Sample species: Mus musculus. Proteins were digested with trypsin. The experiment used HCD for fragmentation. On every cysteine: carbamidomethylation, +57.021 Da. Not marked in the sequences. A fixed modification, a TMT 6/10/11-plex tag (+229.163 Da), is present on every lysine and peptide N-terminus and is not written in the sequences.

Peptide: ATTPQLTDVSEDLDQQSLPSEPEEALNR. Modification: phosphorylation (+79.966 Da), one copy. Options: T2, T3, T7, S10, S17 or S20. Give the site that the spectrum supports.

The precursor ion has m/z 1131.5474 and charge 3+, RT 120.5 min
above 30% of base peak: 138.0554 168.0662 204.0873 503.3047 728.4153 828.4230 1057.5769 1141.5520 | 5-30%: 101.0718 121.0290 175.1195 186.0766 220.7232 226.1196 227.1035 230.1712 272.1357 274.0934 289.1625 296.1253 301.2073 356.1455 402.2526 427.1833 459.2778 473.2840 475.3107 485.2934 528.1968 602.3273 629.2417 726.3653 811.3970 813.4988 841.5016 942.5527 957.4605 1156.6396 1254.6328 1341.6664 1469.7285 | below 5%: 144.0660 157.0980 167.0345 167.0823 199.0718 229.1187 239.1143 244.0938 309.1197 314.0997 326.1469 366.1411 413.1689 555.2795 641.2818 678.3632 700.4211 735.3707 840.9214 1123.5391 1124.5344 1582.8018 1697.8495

The signal assigned to b7 at 942.5527, b8 at 1057.5769 and b9 at 1156.6396 is compatible with S10 and not with T7. The evidence from b3 at 503.3047, b5 at 728.4153 and b8 at 1057.5769 fits S10 and not T3. When tested against y13^2 at 735.3707 and y12 at 1341.6664, the placement at S10 holds and the placement at S17 does not. So it is S10: ATTPQLTDVS[+79.9663]EDLDQQSLPSEPEEALNR.

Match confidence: confident
What each peak is: y1 175.1195, y2 289.1625, y4 473.2840, y5 602.3273, y7 828.4230, y8 957.4605, y10 1141.5520, y11 1254.6328, y12 1341.6664, y13 1469.7285, y13^2 735.3707, b1 301.2073, b2 402.2526, b3 503.3047, b5 728.4153, b6 841.5016, b7 942.5527, b8 1057.5769, b9 1156.6396, y2-17 272.1357, y7-17 811.3970, y10-18 1123.5391, y10-17 1124.5344, y13-18^2 726.3653, b3-18 485.2934, b14-98 1697.8495, a3 475.3107, a5 700.4211, int. PQ 226.1196, int. EP 227.1035, int. DL 229.1187, int. DQ 244.0938, int. EPE 356.1455, int. PEEA 427.1833, int. PQLTD 555.2795, Q immonium 101.0718, tag ion 230.1712